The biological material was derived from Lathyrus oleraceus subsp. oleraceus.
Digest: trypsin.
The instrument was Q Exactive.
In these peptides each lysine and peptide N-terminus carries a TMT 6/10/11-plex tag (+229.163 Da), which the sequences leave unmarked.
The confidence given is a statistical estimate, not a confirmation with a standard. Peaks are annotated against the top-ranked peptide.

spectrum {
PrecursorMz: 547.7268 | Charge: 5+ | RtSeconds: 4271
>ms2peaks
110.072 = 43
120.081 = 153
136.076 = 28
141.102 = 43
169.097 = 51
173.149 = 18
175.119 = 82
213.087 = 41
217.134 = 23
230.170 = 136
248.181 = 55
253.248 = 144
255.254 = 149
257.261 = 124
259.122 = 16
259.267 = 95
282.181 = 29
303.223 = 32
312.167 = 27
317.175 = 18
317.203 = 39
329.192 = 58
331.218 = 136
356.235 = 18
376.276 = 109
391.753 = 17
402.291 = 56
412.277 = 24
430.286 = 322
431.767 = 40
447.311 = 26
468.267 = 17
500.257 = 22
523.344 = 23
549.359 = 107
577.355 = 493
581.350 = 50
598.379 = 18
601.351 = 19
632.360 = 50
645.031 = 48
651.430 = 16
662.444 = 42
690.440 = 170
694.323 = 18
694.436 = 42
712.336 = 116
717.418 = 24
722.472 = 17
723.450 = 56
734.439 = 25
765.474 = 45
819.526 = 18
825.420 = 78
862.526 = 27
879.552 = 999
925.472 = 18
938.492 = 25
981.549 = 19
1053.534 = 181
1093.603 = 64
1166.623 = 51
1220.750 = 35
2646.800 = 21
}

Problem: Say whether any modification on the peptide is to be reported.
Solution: Modifications to report: none.

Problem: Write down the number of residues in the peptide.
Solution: 23 residues long.

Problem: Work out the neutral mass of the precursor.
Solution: Neutral mass: 2733.598 Da; formula: (m/z − 1.00728) × 5.

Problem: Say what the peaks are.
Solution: 120.08 immonium F | 141.10 PA-CO internal | 169.10 PA internal | 175.12 y1+ | 213.09 PD internal | 230.17 cleaved tag | 282.18 PAL internal | 303.22 a1+ | 312.17 y3-NH3+ | 329.19 y3+ | 331.22 b1+ | 356.24 y6++ | 391.75 y7++ | 402.29 a2+ | 412.28 b2-H2O+ | 430.29 b2+ | 431.77 y8-NH3++ | 468.27 y4-NH3+ | 549.36 a3+ | 577.36 b3+ | 581.35 y5-NH3+ | 598.38 y5+ | 662.44 a4+ | 690.44 b4+ | 694.44 y6-NH3+ | 765.47 y7-NH3+ | 862.53 y8-NH3+ | 879.55 y8+ | 1220.75 y11+

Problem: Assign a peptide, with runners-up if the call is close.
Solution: TVFIIGATNRPDIIDPALLRPGR, confident